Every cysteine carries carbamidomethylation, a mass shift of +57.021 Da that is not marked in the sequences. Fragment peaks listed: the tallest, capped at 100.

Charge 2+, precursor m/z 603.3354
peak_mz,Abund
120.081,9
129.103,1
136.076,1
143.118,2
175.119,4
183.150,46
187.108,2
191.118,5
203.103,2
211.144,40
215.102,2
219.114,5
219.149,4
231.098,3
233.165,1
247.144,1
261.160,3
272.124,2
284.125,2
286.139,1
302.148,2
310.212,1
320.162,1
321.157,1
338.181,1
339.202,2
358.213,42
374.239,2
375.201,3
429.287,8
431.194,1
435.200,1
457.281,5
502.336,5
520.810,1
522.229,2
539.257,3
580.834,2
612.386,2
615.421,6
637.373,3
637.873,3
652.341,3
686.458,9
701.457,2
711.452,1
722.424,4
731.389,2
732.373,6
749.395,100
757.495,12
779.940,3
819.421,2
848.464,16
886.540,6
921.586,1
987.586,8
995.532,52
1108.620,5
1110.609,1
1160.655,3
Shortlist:
  PIFVPLSNYR [99%]
Calculated mass: 1204.6604 Da
Error: -3.5 ppm
Matched intensity: 77%
Backbone bonds with an ion: 8 of 9
Taxon: Homo sapiens
Precursor neutral mass: 1204.656 Da
Order not shown by the fragments: S7-N8
Annotation: 175.119 -> y1, 338.181 -> y2, 539.257 -> y4, 652.341 -> y5, 749.395 -> y6, 375.201 -> y6^2, 848.464 -> y7, 995.532 -> y8, 1108.620 -> y9, 211.144 -> b2, 358.213 -> b3, 457.281 -> b4, 321.157 -> y2-NH3, 435.200 -> y3-NH3, 522.229 -> y4-NH3, 731.389 -> y6-H2O, 732.373 -> y6-NH3, 183.150 -> a2, 429.287 -> a4, 219.149 -> int FV-CO, 233.165 -> int IF-CO, 247.144 -> int FV, 261.160 -> int IF, 310.212 -> int VPL, 120.081 -> immonium F, 136.076 -> immonium Y

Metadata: The sample material stems from Homo sapiens. The peptides come from proteins digested with trypsin. The experiment used HCD for fragmentation.